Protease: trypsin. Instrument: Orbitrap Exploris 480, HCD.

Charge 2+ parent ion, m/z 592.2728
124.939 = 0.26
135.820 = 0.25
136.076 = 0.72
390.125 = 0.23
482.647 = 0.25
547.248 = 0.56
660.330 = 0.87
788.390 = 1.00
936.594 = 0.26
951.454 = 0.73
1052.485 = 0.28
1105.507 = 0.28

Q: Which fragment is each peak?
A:
788.390: y6
660.330: y5
951.454: y7
136.076: Imm-Y
547.248: y4

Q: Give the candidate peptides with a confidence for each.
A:
#1 MTYQLEENR (confidence 99%)

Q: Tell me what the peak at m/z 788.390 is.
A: m/z 788.390, ion y6, the last 6 residues (QLEENR), charge 1+.

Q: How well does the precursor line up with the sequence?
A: From the calculated m/z, 592.2742, an error of -2.4 ppm follows.